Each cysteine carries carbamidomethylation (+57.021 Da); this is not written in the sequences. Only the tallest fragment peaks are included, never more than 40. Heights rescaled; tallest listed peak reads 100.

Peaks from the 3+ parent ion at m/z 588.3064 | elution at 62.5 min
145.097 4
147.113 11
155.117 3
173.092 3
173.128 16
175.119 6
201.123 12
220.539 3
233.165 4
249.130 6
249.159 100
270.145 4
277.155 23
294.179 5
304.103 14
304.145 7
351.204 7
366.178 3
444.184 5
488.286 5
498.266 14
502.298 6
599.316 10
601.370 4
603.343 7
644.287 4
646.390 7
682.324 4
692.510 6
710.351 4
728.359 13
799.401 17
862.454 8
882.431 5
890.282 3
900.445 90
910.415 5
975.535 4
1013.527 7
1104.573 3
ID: VTSLEEELTDLRTEK (0.90)
PTMs: none
Elemental formula: C74H127N19O30
Theoretical neutral mass: 1761.8996 Da
Precursor error: -1.3 ppm
Backbone bonds with an ion: 6 of 14
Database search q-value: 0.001
From protein: peptidylprolyl isomerase (FKBP15, A0AAA9TG77)
Position in protein: 722-736
Precursor neutral mass: 1761.897 Da
Identified fragments: 173.128 (a2); 201.123 (b2); 147.113 (y1); 862.454 (y7); 646.390 (y5); 488.286 (y8 2+); 975.535 (y8); 270.145 (b3-H2O); 1104.573 (y9)

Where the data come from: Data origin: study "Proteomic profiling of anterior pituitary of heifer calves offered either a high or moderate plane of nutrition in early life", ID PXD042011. Derived from Bos taurus. Sample conditions: material: anterior pituitary; treatment: high plane of nutrition; time: 21 weeks of age. The protease here was trypsin. For these measurements the instrument was Q Exactive HF and fragmentation was done by HCD.